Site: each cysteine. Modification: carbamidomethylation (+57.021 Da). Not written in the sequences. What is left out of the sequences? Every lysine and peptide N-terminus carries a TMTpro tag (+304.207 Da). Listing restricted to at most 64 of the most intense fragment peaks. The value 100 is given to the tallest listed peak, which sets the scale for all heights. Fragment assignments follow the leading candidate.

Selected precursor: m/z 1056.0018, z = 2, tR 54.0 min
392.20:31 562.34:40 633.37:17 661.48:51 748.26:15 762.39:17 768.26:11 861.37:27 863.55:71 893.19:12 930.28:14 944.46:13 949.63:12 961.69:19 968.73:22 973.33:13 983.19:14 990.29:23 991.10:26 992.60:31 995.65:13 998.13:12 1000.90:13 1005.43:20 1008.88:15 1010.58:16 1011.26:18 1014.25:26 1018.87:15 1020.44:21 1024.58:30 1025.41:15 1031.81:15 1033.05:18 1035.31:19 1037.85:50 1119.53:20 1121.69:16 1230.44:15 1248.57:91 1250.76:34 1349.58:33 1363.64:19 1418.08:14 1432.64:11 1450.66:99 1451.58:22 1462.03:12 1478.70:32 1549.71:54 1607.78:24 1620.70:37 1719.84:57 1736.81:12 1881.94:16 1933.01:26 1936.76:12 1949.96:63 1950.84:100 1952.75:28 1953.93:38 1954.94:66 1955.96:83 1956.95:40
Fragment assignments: 633.37: y5 | 762.39: y6 +E | 861.37: y7 +V | 1119.53: y9 +EE | 1248.57: y10 +E | 1363.64: y11 +D | 1450.66: y12 +S | 1549.71: y13 +V | 1620.70: y14 +A | 1719.84: y15 +V | 392.20: b1 +S | 562.34: b3 +VA | 661.48: b4 +V | 863.55: b6 +SD | 992.60: b7 +E | 1121.69: b8 +E | 1250.76: b9 +E | 1349.58: b10 +V | 1478.70: b11 +E | 1607.78: b12 +E | 1736.81: b13 +E | 1432.64: y12-H2O | 1451.58: y12 iso1
Best candidate: SVAVSDEEEVEEEAER (prob. 99%)
Mods: only the fixed ones
Chemical formula: C80[13C]7H140N20[15N]2O38
Calculated monoisotopic mass: 2109.9874 Da
Precursor error: +0.8 ppm
From protein: ATPase MORC2 (MORC2, Q9Y6X9)
Species: Homo sapiens
Measured neutral mass: 2109.989 Da
Order not shown by the fragments: A14-R16

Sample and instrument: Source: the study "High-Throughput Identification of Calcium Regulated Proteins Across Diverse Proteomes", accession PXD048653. The sample comes from Homo sapiens. Digestion of the proteins employed trypsin. MS2 spectra: CID, acquired on Orbitrap Eclipse. Low-resolution MS/MS; allow 0.5 m/z on fragment masses.